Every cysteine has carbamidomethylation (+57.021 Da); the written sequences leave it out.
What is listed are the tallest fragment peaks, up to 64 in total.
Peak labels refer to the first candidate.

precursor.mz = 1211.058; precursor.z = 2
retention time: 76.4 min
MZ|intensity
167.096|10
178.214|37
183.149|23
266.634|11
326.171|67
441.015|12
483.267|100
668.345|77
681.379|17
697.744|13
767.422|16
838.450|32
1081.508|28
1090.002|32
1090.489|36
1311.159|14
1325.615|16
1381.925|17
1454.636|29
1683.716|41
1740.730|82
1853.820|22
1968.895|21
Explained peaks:
- y5, 483.267
- y7 +GQ, 668.345
- y8 +V, 767.422
- y9 +A, 838.450
- y13, 1325.615
- y17, 1683.716
- y18 +G, 1740.730
- y19 +L, 1853.820
- y22^2 +PLD, 1090.002
- b6, 681.379
- b14, 1454.636
- int(PLD), 326.171
Rank 1: LEPLDLGGGDEDENEAVGQPGGPR
Reliability: highly likely, 90%
Also possible: nothing close
Modifications: none; Elemental formula: C100H157N29O41; Share of listed intensity explained: 71%; Backbone bonds with an ion: 10 of 23; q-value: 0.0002; Source protein: Superkiller complex protein 2 (SKIC2, Q15477); Protein positions: 215-238; Species: Homo sapiens; Neutral mass: 2420.101 Da

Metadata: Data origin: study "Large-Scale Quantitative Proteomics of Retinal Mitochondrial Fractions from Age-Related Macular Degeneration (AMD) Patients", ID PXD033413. Sample origin: Homo sapiens. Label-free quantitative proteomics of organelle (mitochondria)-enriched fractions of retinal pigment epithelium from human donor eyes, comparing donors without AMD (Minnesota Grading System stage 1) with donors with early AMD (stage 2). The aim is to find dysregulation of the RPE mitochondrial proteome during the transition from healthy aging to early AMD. Sample conditions: material: retinal pigment epithelium, organelle-enriched fraction; clinical group: early AMD (Minnesota Grading System stage 2). The protein sample was treated with trypsin for digestion. For these measurements the instrument was Orbitrap Fusion Lumos.